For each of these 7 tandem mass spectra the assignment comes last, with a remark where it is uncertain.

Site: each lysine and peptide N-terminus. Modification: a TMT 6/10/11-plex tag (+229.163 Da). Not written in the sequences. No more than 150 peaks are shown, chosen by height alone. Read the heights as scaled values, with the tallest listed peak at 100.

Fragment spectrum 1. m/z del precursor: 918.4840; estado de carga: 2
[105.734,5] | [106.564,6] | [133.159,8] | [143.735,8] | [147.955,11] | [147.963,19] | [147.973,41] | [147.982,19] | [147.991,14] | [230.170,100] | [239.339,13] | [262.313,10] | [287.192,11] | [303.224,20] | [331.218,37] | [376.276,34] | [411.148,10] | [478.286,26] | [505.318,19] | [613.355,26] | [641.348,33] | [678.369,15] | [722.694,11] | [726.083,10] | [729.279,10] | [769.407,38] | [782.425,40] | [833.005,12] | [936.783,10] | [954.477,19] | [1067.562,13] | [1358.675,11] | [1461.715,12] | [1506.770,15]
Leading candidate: TFYQIGDSW(+3.99)EK
Assignment confidence: fairly high
Labelled peaks: y1 at 376.28; y2 at 505.32; y4 at 782.43; y6 at 954.48; y7 at 1067.56; y9 at 1358.68; b1 at 331.22; b2 at 478.29; b3 at 641.35; b4 at 769.41; y3-17 at 678.37; a1 at 303.22; a3 at 613.36; whole tag at 230.17

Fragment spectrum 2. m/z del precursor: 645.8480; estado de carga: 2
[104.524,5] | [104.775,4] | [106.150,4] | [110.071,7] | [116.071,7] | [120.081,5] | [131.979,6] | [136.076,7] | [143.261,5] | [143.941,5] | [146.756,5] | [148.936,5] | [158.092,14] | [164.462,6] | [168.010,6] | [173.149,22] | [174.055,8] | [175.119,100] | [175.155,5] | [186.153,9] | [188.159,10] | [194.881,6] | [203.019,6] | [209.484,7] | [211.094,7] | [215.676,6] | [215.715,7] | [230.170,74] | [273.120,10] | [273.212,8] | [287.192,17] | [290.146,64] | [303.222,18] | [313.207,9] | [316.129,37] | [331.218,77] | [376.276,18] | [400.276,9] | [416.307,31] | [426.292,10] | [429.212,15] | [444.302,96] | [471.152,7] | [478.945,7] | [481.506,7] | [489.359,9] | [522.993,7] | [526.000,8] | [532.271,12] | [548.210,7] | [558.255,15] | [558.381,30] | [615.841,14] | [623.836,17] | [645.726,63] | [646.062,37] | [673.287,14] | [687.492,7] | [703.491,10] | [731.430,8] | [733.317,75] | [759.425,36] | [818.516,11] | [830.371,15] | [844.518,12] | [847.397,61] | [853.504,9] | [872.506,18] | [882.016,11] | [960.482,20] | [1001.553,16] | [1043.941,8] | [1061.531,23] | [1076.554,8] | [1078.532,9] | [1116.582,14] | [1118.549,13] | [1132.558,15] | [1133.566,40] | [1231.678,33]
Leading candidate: TIPW(+31.99)LEDR
Assignment confidence: fairly high
Labelled peaks: y1 at 175.12; y2 at 290.15; y4 at 532.27; y6 at 847.40; y7 at 960.48; b1 at 331.22; b2 at 444.30; b4 at 759.43; b5 at 872.51; b6 at 1001.55; b7 at 1116.58; y1-17 at 158.09; y2-17 at 273.12; y5-17 at 733.32; y6-17 at 830.37; b2-18 at 426.29; a1 at 303.22; a2 at 416.31; a4 at 731.43; a5 at 844.52; internal PW(+31.99) at 316.13; internal IPW(+31.99) at 429.21; internal PW(+31.99)LE at 558.26; internal PW(+31.99)LED at 673.29; whole tag at 230.17

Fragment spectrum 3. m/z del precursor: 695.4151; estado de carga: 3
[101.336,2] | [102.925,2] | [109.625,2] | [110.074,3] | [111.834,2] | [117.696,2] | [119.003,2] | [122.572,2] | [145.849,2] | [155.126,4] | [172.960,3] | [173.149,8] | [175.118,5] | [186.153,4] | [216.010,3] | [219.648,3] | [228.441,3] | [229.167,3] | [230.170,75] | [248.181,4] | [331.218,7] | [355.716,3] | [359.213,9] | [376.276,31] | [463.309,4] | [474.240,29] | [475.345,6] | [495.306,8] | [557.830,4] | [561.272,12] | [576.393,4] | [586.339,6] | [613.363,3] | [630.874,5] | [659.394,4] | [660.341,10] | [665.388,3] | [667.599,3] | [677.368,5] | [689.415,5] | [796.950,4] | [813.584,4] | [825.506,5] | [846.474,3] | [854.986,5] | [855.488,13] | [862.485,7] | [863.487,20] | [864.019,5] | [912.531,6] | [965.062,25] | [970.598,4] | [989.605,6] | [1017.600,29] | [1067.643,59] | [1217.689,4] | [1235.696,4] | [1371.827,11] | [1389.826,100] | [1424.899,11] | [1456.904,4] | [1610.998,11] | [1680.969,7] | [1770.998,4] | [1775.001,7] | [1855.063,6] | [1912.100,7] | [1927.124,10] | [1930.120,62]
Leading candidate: EDSVKPGAH(+15.99)LTVK
Assignment confidence: medium
Labelled peaks: y1 at 376.28; y2 at 475.35; y3 at 576.39; y7 at 970.60; y8 at 1067.64; y9 at 1424.90; y11 at 1611.00; b1 at 359.21; b2 at 474.24; b3 at 561.27; b4 at 660.34; b5 at 1017.60; b6^2 at 557.83; b7^2 at 586.34; b12^2 at 854.99; y5-17 at 825.51; b12-17^2 at 846.47; a1 at 331.22; a5 at 989.61; prec-18^3 at 689.42; internal DSVK at 659.39; whole tag at 230.17

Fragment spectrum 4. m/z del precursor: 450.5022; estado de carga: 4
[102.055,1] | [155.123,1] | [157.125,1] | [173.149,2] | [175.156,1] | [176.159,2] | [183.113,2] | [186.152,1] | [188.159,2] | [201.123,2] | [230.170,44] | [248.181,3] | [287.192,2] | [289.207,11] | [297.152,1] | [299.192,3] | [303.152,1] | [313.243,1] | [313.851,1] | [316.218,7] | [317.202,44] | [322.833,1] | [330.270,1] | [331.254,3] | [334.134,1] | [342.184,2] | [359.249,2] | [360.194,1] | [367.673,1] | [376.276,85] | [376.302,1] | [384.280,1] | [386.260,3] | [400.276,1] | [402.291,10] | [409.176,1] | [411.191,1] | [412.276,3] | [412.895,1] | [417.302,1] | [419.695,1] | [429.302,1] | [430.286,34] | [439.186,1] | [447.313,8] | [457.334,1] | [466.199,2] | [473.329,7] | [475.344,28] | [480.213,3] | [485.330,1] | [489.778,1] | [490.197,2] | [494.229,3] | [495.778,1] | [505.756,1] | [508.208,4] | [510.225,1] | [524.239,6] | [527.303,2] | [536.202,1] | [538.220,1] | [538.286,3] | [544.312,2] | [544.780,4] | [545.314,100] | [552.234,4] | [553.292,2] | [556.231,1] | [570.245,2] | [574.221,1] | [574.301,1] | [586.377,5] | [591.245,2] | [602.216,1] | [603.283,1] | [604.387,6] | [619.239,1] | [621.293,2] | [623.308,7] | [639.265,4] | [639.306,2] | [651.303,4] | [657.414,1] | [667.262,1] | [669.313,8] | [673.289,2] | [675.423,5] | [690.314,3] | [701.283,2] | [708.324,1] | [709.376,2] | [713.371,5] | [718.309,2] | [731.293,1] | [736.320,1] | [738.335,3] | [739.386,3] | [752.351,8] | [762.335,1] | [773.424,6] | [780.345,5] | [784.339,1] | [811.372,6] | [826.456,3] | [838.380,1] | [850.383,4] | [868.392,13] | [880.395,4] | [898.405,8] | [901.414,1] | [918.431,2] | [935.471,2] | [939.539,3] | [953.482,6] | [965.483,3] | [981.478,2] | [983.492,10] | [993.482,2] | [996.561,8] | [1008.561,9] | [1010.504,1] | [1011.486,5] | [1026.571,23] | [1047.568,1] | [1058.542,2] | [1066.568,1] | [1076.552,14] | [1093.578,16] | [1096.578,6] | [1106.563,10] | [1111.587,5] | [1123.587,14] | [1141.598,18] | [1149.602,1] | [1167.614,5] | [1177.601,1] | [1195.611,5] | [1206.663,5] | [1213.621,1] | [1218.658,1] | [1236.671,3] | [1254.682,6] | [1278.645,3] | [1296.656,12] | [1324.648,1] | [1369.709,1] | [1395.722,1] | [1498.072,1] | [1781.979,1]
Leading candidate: SLDLDSIIAEVK + a calcium ion in place of two protons (+37.947 Da) (site open)
Assignment confidence: fairly high
Labelled peaks: y1 at 376.28; y2 at 475.34; y3 at 604.39; y4 at 675.42; y8 at 1141.60; y9 at 1254.68; y10 at 1369.71; b1 at 317.20; b2 at 430.29; b3 at 545.31; b5 at 811.37; b6 at 898.41; b7 at 1011.49; b9 at 1195.61; b10 at 1324.65; y1-17 at 359.25; y2-18 at 457.33; y3-18 at 586.38; y4-18 at 657.41; y8-18 at 1123.59; y9-18 at 1236.67; b2-18 at 412.28; b3-18 at 527.30; b6-18 at 880.40; b7-18 at 993.48; b8-18 at 1106.56; b9-18 at 1177.60; a1 at 289.21; a2 at 402.29; a7 at 983.49; a9 at 1167.61; a10 at 1296.66; internal SI-18 at 183.11; internal SI at 201.12; imm. E at 102.06; whole tag at 230.17

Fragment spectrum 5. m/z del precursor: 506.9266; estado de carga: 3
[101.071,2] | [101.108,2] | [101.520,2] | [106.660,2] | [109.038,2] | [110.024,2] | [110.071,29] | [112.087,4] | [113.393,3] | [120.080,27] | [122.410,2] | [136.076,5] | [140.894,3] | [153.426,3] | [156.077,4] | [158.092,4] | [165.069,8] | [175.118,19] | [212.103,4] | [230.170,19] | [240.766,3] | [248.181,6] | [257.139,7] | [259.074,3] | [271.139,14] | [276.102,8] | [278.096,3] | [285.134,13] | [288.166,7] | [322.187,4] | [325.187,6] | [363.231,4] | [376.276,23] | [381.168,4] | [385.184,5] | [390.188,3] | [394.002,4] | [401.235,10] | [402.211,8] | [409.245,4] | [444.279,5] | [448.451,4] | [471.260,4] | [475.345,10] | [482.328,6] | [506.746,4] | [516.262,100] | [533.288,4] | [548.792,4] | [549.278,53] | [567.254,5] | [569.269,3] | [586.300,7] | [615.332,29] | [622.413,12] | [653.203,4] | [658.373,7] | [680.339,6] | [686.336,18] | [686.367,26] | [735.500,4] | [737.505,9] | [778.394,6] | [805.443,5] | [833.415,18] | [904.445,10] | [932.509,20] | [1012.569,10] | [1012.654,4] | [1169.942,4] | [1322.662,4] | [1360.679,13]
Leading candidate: GNDVAFHFNP(+15.99)R
Assignment confidence: fairly high
Labelled peaks: y1 at 175.12; y2 at 288.17; y3 at 402.21; y4 at 549.28; y5 at 686.34; y7 at 904.45; b2 at 401.24; b3 at 516.26; b4 at 615.33; b5 at 686.37; y1-17 at 158.09; y2-17 at 271.14; y2-17^2 at 136.08; y3-17 at 385.18; a5 at 658.37; internal FH-28 at 257.14; internal FH at 285.13; imm. H at 110.07; imm. R-17 at 112.09; imm. F at 120.08; whole tag at 230.17

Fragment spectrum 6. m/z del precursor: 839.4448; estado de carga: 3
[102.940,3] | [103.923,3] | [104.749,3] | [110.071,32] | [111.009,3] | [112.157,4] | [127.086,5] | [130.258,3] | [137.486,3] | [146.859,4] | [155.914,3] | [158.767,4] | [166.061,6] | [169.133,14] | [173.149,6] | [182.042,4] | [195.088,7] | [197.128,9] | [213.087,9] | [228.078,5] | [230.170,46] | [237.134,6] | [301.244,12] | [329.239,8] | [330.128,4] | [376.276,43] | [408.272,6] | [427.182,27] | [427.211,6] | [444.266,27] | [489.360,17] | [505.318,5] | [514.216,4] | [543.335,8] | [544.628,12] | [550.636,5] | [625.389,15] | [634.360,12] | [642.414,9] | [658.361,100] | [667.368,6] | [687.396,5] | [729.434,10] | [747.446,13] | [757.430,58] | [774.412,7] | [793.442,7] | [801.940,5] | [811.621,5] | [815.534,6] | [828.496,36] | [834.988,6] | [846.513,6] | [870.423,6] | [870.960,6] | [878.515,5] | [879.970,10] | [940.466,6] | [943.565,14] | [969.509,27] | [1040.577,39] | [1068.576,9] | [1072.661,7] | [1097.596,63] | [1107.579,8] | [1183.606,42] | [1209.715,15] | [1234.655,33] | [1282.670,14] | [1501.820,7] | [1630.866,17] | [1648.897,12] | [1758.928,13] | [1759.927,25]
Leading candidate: VDVDVPDVDVHGPDWH(+15.99)LK
Assignment confidence: medium
Labelled peaks: y1 at 376.28; y2 at 489.36; y3 at 642.41; y4 at 828.50; y6 at 1040.58; y7 at 1097.60; y8 at 1234.66; y9^2 at 667.37; y11^2 at 774.41; b1 at 329.24; b2 at 444.27; b3 at 543.34; b4 at 658.36; b5 at 757.43; b7 at 969.51; b8 at 1068.58; b9 at 1183.61; b10 at 1282.67; y3-17 at 625.39; a1 at 301.24; a5 at 729.43; internal VP-28 at 169.13; internal HG at 195.09; internal VP at 197.13; internal PD at 213.09; internal VH at 237.13; internal DVD at 330.13; internal DVPD at 427.18; imm. H at 110.07; whole tag at 230.17

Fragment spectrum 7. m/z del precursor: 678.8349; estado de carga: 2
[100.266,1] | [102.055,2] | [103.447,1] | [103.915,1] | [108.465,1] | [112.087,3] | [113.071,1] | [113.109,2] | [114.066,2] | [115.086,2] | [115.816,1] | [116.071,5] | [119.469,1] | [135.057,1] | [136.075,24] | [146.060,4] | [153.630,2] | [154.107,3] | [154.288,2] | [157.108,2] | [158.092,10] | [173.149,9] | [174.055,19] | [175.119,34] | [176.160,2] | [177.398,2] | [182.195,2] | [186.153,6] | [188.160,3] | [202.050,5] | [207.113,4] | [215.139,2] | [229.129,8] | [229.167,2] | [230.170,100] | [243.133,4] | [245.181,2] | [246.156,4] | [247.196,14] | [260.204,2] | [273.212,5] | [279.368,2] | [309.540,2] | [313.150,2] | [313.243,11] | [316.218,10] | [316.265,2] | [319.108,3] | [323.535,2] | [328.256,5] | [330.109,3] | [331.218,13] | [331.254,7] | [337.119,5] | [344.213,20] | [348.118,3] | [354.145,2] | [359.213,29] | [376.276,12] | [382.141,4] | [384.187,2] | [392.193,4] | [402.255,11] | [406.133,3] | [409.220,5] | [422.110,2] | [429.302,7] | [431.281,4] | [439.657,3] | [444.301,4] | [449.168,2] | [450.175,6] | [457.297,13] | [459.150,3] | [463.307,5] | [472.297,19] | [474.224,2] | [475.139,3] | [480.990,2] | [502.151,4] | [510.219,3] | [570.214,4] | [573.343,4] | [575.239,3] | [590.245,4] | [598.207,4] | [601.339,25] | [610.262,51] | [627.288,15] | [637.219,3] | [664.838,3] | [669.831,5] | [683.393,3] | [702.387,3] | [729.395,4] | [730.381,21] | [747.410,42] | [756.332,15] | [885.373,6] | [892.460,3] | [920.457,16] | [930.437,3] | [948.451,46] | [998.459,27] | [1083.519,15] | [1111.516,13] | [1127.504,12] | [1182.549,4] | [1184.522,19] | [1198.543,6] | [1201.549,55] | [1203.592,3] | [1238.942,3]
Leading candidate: ELEEW(+31.99)YAR
Assignment confidence: fairly high
Labelled peaks: y1 at 175.12; y2 at 246.16; y3 at 409.22; y4 at 627.29; y5 at 756.33; y6 at 885.37; y7 at 998.46; b1 at 359.21; b2 at 472.30; b3 at 601.34; b4 at 730.38; b5 at 948.45; b6 at 1111.52; b7 at 1182.55; y1-18 at 157.11; y1-17 at 158.09; y2-17 at 229.13; y3-17 at 392.19; y4-17 at 610.26; b5-18 at 930.44; a1 at 331.22; a2 at 444.30; a3 at 573.34; a4 at 702.39; a5 at 920.46; a6 at 1083.52; prec-18^2 at 669.83; internal LE-28 at 215.14; internal LE at 243.13; internal EW(+31.99)-18 at 330.11; internal EW(+31.99) at 348.12; internal W(+31.99)Y-28 at 354.15; internal W(+31.99)Y at 382.14; internal LEEW(+31.99) at 590.25; imm. E at 102.06; imm. R-17 at 112.09; imm. Y at 136.08; whole tag at 230.17

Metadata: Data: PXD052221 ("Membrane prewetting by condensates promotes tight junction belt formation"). The sample originates from Canis lupus familiaris. Proteins were proteolysed with trypsin. Analysis was carried out on Orbitrap Fusion Lumos.